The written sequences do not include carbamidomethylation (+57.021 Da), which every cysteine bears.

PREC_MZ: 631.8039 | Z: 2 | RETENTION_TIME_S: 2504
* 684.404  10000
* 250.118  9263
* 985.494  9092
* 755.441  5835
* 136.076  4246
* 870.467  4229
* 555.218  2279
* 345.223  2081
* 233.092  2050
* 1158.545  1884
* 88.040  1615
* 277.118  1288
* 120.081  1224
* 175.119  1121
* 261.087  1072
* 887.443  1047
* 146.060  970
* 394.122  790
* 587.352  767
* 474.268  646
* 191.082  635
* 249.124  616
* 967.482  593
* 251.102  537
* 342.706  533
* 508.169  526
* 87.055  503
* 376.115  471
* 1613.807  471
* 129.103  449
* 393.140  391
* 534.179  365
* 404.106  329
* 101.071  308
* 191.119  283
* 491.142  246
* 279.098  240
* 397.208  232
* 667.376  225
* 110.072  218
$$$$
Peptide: NYDDAPLEGIR
How sure: firm
PTMs: none | Chemical formula: C54H83N15O20 | Matched intensity: 79% | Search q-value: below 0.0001 | Protein match: 5-oxoprolinase (SMACR_03136, A0A8S8ZXX1) | Residues: 43-53 | Protein's organism: Sordaria macrospora | Observed mass: 1261.593 Da | Peptide ends: one end was not made by the enzyme | Stretches of unproven order: N1-Y2, G9-I10
Peak assignments:
87.06 → a1
88.04 → imm D
136.08 → imm Y
175.12 → y1
250.12 → a2
251.10 → int. YD-CO
261.09 → b2-NH3
279.10 → int. YD
342.71 → y6++
345.22 → y3
376.12 → b3-NH3
393.14 → b3
394.12 → int. YDD
397.21 → int. DAPL
474.27 → y4
491.14 → b4-NH3
508.17 → b4
587.35 → y5
667.38 → y6-NH3
684.40 → y6
755.44 → y7
870.47 → y8
967.48 → y9-H2O
985.49 → y9

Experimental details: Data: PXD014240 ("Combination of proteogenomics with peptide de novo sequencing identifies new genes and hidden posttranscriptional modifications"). Species of origin: Sordaria macrospora. The sample: strain: R19027 (wild type); genotype: wild type; genome: PRJNA391581; material: mycelium; time: 7 days; medium: BMM liquid medium; method: trypsin digestion, pH 8. Digestion enzyme: trypsin.